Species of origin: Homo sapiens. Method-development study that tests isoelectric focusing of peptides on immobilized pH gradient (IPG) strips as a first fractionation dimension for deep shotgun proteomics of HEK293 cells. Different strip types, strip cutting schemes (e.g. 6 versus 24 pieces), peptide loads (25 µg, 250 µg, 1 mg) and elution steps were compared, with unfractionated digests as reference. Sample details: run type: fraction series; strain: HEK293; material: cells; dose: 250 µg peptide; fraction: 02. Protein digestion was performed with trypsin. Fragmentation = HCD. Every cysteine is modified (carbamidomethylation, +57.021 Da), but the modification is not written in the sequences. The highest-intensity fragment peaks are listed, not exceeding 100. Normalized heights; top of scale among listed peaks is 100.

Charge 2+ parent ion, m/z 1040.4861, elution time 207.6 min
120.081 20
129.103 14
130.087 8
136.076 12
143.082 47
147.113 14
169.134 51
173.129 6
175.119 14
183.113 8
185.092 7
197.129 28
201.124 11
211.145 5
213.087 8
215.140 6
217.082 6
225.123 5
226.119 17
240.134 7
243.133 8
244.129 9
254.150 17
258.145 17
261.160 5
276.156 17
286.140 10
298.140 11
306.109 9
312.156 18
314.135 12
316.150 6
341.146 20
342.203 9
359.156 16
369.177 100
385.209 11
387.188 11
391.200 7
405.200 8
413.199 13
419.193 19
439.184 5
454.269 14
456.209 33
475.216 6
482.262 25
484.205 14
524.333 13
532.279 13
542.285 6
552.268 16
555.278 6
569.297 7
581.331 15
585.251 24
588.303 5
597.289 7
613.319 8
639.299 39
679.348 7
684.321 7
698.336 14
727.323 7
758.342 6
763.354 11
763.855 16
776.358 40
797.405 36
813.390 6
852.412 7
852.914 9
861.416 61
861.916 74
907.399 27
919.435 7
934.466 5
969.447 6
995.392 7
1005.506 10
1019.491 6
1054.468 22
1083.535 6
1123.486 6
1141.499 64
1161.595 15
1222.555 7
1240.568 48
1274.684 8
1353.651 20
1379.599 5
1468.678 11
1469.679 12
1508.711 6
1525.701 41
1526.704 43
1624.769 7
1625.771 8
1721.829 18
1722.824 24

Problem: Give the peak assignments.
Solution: 369.18 internal-DPVG, 861.92 y15++ isotope, 1141.50 y9, 861.42 y15++, 169.13 internal-PV-CO, 1240.57 y10, 143.08 b1, 1526.70 y13 isotope, 1525.70 y13, 776.36 y6, 639.30 y5, 456.21 b4, 197.13 internal-PV, 907.40 y7, 482.26 internal-PVGDI, 1722.82 y15 isotope, 1054.47 y8, 1353.65 y11, 341.15 b3-H2O, 120.08 imm(F), 312.16 internal-DPV, 1721.83 y15, 226.12 b2-H2O, 254.15 internal-PVG, 258.15 y2-H2O, 276.16 y2, 552.27 y4, 359.16 b3, 763.86 y13++ isotope, 581.33 internal-PVGDIV, 129.10 y1-H2O, 147.11 y1, 1469.68 y12 isotope, 314.14 internal-TDP, 385.21 internal-VGDI, 387.19 y3-H2O, 763.35 y13++, 1468.68 y12, 286.14 internal-GDI, 244.13 b2, 852.91 y15-H2O++ isotope, 130.09 y1-NH3, 213.09 internal-DP, 1625.77 y14 isotope, 405.20 y3, 852.41 y15-H2O++, 1624.77 y14, 185.09 internal-DP-CO, 1222.56 y10-H2O, 727.32 b7, 217.08 internal-TD, 1123.49 y9-H2O, 758.34 y6-H2O, 555.28 b5, 969.45 y17++

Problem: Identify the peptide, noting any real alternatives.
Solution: (+43.01)-VTDPVGDIVSFMHSFEEK
Assignment confidence: firm
Other possibilities: none close

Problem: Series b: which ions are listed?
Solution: b1, b2, b3, b4, b5 and b7.

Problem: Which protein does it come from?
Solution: FAS-associated factor 2 (FAF2, Q96CS3), residues 129 to 146.

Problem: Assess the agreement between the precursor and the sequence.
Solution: The theoretical value, m/z 1040.4882, yields a relative error of -2.0 ppm.